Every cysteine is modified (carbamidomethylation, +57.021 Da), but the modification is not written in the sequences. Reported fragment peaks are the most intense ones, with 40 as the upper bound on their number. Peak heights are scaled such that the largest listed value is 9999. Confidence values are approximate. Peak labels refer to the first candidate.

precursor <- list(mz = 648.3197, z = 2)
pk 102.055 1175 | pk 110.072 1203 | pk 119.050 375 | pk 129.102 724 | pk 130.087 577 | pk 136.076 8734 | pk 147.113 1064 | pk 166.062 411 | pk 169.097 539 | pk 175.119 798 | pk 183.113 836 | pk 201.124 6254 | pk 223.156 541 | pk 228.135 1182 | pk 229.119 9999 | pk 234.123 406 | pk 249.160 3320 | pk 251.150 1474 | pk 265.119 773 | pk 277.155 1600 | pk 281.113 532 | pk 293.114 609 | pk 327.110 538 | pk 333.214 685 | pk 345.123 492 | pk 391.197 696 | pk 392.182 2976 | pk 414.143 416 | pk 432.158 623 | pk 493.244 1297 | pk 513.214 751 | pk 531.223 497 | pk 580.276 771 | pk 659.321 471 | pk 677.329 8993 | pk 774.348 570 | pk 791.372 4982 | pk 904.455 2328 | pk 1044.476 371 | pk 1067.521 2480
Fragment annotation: 147.113 (y1), 333.214 (y3), 493.244 (y4), 580.276 (y5), 677.329 (y6), 791.372 (y7), 904.455 (y8), 1067.521 (y9), 229.119 (b2), 392.182 (b3), 129.102 (y1-H2O), 130.087 (y1-NH3), 659.321 (y6-H2O), 774.348 (y7-NH3), 201.124 (a2), 228.135 (int. LN), 249.160 (int. YL-CO), 265.119 (int. EY-CO), 277.155 (int. YL), 293.114 (int. EY), 327.110 (int. PSC-H2O), 345.123 (int. PSC), 391.197 (int. YLN), 432.158 (int. PSCS), 531.223 (int. PSCSV), 102.055 (Imm-E), 136.076 (Imm-Y)
Candidate peptides:
- VEYLNPSCSVK, 99%
Monoisotopic mass: 1294.6227 Da
Intensity explained: 88%
Backbone bonds with an ion: 8 of 10
Precursor neutral mass: 1294.625 Da
Order not shown by the fragments: V1-E2, S9-V10

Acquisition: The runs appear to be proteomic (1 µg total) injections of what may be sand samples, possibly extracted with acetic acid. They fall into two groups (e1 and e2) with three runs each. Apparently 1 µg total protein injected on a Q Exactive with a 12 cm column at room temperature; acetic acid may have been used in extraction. Proteins were digested with trypsin. Ions fragmented via HCD.